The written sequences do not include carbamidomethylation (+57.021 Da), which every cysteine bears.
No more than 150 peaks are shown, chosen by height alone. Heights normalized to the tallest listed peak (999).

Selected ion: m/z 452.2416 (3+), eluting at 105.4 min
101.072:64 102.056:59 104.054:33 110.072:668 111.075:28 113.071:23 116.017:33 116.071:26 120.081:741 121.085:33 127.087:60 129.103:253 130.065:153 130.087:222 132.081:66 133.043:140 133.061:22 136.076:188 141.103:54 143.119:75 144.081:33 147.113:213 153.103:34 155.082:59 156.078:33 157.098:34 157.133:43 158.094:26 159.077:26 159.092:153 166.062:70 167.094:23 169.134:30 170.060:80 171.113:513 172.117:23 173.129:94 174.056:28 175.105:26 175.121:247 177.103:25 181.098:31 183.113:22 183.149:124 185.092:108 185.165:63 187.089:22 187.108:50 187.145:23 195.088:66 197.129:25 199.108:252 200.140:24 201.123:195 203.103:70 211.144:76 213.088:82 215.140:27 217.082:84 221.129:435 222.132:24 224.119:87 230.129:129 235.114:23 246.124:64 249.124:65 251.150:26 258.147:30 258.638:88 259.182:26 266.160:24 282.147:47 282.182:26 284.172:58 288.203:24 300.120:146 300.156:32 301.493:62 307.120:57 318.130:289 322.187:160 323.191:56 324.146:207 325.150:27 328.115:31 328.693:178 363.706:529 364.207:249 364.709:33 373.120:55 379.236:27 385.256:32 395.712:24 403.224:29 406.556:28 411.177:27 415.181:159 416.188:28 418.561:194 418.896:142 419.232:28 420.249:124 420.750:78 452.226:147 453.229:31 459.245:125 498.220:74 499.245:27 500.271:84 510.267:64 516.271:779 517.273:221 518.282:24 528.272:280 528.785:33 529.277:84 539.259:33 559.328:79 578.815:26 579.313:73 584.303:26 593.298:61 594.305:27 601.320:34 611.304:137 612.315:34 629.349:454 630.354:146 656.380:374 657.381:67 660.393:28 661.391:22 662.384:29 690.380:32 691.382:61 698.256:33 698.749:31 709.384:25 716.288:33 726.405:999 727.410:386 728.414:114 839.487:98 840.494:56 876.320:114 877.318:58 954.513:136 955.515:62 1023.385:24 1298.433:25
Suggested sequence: TPTTDLPLGHFR
Confidence in the match: 0.99
Molecular formula: C61H95N17O18
Theoretical neutral mass: 1353.7041 Da
Precursor mass error: -0.8 ppm
Backbone bonds with an ion: 11 of 11
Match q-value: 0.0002
Termini: one end was not made by the enzyme
Order taken from the database: none
Assigned peaks:
y1	175.121
y2	322.187
y3	459.245
y3^2	230.129
y4	516.271
y4^2	258.638
y5	629.349
y6	726.405
y6^2	363.706
y7	839.487
y7^2	420.249
y8	954.513
y10^2	578.815
y11^3	418.561
b2	199.108
b3	300.156
y1-NH3	158.094
y4-NH3	499.245
y6-NH3	709.384
b2-H2O	181.098
b3-H2O	282.147
b5-H2O	498.220
b6-H2O	611.304
a2	171.113
int(GH-CO)	167.094
int(LP-CO)	183.149
int(TT-H2O)	185.092
int(GH)	195.088
int(TT)	203.103
int(LP)	211.144
int(TD)	217.082
int(TTD-H2O)	300.120
int(TTD)	318.130
int(PTTD)	415.181
imm. H	110.072
imm. F	120.081
imm. H+i	111.075
imm. F+i	121.085
a2+i	172.117
y2+i	323.191
y6^2+i	364.207
y6^2+2i	364.709
int(PTTD)+i	416.188
y11^3+i	418.896
y11^3+2i	419.232
y7^2+i	420.750
y4+i	517.273
y5+i	630.354
y6+i	727.410
y6+2i	728.414
y7+i	840.494
y8+i	955.515

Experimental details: Recorded for this sample: organism: Gallus gallus; fraction: high-pH fraction 7. Digestion protease: trypsin. MS/MS on Q Exactive, fragmentation by HCD.